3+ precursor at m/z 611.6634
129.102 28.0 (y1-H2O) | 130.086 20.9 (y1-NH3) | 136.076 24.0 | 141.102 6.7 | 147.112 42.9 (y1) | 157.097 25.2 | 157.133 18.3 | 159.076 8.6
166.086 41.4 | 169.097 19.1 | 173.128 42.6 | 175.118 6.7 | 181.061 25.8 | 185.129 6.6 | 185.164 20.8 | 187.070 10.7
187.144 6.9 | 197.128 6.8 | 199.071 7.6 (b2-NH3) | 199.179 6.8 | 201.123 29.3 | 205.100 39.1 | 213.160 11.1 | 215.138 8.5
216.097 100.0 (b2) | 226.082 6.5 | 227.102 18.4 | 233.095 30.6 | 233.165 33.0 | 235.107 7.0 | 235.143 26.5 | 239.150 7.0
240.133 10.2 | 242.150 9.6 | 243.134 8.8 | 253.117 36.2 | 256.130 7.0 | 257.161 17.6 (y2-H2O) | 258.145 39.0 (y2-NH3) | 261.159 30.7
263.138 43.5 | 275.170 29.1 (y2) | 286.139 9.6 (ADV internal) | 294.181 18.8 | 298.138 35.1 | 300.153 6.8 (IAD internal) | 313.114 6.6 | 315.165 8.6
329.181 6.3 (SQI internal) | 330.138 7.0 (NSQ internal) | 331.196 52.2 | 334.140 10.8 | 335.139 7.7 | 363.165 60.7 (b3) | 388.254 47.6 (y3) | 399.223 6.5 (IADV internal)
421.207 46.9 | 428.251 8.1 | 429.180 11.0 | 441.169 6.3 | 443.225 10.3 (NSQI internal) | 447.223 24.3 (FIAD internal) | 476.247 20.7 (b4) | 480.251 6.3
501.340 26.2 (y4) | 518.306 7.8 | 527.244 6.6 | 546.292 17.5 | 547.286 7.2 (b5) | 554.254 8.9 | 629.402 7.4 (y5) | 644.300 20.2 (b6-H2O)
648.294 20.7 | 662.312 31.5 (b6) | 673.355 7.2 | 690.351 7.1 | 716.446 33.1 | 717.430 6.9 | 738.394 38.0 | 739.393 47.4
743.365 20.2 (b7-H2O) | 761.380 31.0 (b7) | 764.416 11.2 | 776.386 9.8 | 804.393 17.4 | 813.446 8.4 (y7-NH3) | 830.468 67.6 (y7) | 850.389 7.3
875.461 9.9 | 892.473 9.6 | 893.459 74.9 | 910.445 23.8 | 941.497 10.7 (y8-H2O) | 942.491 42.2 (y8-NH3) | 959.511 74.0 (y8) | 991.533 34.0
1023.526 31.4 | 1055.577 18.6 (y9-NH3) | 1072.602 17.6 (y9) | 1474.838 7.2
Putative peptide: SQFIADVIENSQIIQK
How sure: 99%
Close rivals: none
PTMs: none
Elemental formula: C81H133N21O27
Explained intensity: 40%
Backbone bonds with an ion: 13 of 15
From protein: Exosome complex component RRP43 (EXOSC8, Q96B26)
Organism: Homo sapiens
Order not shown by the fragments: S1-Q2, N10-S11

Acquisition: Source species: Homo sapiens. Sample details: strain: K562; treatment: none (nuclear proteome); extract: nuclear extract, FASP digest; method: label-free, SAX fractionation; fraction: SAX pH 8. Fragmentation was done with HCD.